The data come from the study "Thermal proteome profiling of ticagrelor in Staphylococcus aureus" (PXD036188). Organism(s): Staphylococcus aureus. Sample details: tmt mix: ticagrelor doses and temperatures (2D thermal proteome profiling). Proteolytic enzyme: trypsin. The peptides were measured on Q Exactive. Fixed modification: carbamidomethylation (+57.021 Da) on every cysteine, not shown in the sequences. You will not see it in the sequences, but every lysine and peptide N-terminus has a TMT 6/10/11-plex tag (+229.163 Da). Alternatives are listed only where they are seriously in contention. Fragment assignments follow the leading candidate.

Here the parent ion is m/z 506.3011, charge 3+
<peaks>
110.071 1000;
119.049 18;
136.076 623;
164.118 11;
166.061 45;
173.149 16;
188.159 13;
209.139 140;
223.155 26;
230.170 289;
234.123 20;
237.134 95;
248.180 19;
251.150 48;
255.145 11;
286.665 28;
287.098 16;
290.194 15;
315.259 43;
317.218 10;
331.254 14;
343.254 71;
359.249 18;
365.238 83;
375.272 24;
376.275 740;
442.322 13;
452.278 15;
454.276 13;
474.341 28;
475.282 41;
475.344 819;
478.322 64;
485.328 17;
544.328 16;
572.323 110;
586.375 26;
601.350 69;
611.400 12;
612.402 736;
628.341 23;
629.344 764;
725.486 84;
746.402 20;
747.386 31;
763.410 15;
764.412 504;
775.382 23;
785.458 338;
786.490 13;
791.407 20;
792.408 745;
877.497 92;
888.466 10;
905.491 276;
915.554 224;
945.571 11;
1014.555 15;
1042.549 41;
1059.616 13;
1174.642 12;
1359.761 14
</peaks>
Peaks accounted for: {"H immonium": 110.071, "y2": 475.344, "b4": 629.344, "b5": 792.408, "y1": 376.275, "y3": 612.402, "Y immonium": 136.076, "a5": 764.412, "intact tag": 230.170, "b6": 905.491, "internal HV-CO": 209.139, "b3": 572.323, "internal HV": 237.134, "a6": 877.497, "y4": 725.486, "b1": 343.254, "a4": 601.350, "internal IH": 251.150, "a1": 315.259, "b7": 1042.549, "internal IH-CO": 223.155, "b5-NH3": 775.382, "y1-NH3": 359.249, "internal DNG": 287.098, "a3": 544.328, "a7": 1014.555, "y7": 1059.616, "y8": 1174.642, "y6": 945.571, "b6-NH3": 888.466}
Match: IDNGYIHVK (confidence 0.99)
Modifications: only the fixed ones; Chemical formula: C64[13C]8H115N15[15N]2O18; Precursor mass error: -0.0 ppm; Bonds covered: 8 of 8; Measured neutral mass: 1515.881 Da